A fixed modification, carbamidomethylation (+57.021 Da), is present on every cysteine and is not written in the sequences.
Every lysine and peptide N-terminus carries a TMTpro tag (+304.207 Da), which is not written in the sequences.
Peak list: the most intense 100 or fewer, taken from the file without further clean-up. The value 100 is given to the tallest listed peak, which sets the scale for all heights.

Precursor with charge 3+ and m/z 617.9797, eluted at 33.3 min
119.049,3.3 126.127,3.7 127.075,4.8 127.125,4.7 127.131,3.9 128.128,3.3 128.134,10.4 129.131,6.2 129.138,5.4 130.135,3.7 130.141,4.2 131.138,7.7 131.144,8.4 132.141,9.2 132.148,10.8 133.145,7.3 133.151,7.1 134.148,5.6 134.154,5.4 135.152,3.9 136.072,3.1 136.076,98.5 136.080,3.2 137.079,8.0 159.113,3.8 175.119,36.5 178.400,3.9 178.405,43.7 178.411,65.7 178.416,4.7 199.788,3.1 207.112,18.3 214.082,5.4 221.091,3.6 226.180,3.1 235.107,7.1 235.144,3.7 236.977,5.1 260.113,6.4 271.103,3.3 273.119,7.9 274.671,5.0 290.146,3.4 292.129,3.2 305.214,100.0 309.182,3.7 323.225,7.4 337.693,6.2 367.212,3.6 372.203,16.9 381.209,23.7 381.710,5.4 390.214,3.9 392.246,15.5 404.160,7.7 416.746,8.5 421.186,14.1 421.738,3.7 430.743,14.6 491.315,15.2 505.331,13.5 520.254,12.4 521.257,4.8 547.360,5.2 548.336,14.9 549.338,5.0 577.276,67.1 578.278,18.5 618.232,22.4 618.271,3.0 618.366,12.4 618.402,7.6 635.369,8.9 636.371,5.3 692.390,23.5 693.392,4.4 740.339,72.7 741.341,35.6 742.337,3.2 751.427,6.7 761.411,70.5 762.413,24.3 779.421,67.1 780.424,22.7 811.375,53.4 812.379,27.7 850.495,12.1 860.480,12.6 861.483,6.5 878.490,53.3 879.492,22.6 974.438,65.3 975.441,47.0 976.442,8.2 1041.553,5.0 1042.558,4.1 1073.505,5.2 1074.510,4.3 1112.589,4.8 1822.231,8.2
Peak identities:
175.119	y1 +R
290.146	y2 +D
421.186	y3 +M
520.254	y4 +V
577.276	y5 +G
740.339	y6 +Y
811.375	y7 +A
974.438	y8 +Y
1073.505	y9 +V
392.246	b1 +S
491.315	b2 +V
548.336	b3 +G
635.369	b4 +S
692.390	b5 +G
779.421	b6 +S
878.490	b7 +V
1041.553	b8 +Y
1112.589	b9 +A
273.119	y2-NH3
404.160	y3-NH3
761.411	b6-H2O
860.480	b7-H2O
751.427	a6
850.495	a7
207.112	internal-YA-CO
221.091	internal-YG
235.107	internal-YA
292.129	internal-AYG
136.076	Imm-Y
305.214	tag ion
126.127	reporter ion
127.125	reporter ion
127.131	reporter ion
128.128	reporter ion
128.134	reporter ion
129.131	reporter ion
129.138	reporter ion
130.135	reporter ion
130.141	reporter ion
131.138	reporter ion
131.144	reporter ion
132.141	reporter ion
132.148	reporter ion
133.145	reporter ion
133.151	reporter ion
134.148	reporter ion
134.154	reporter ion
135.152	reporter ion
137.079	Imm-Y M+1
521.257	y4 M+1
549.338	b3 M+1
578.278	y5 M+1
636.371	b4 M+1
693.392	b5 M+1
741.341	y6 M+1
762.413	b6-H2O M+1
780.424	b6 M+1
812.379	y7 M+1
861.483	b7-H2O M+1
879.492	b7 M+1
975.441	y8 M+1
976.442	y8 M+2
1042.558	b8 M+1
1074.510	y9 M+1
Candidate: SVGSGSVYAYGVMDR, 99%
Modifications: only the fixed ones
Formula: C74[13C]7H127N19[15N]2O26S
Calculated monoisotopic mass: 1850.9157 Da
Share of listed intensity explained: 78%
Cleavages seen: 14 of 14
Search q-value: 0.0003
Protein: Proteasome subunit beta type-5 (PSMB5, P28074)
Location: 186-200
Protein's organism: Homo sapiens
Neutral mass: 1850.917 Da
Specificity: one end was not made by the enzyme

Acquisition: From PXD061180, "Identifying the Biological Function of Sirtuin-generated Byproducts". The sample analysed here came from Homo sapiens. Proteolytic enzyme: trypsin. Which instrument and fragmentation? Orbitrap Fusion Lumos and HCD.